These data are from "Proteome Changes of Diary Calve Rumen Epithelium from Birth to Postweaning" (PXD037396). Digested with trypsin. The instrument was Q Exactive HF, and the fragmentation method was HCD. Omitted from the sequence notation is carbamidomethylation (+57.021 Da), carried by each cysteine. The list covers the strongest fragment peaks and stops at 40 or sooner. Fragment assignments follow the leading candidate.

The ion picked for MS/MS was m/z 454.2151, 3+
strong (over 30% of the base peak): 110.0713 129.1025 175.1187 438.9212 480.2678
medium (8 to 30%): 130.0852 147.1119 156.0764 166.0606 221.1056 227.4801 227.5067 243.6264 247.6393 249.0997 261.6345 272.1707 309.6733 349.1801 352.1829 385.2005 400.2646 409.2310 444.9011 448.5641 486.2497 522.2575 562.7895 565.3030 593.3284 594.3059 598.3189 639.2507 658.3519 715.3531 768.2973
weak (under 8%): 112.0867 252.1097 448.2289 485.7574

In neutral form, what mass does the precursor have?
In daltons, 1359.623, from (m/z − 1.00728) × 3.

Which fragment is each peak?
- 110.0713: imm(H)
- 112.0867: imm(R-NH3)
- 175.1187: y1
- 249.0997: b2-NH3
- 272.1707: y2
- 409.2310: y3
- 480.2678: y4
- 639.2507: b6
- 768.2973: b7

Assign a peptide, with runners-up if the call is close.
* HQSDGNEIAHPR	99%

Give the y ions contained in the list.
y1, y2, y3 and y4.

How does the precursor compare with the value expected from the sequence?
The theoretical value, m/z 454.2166, yields a relative error of -3.3 ppm.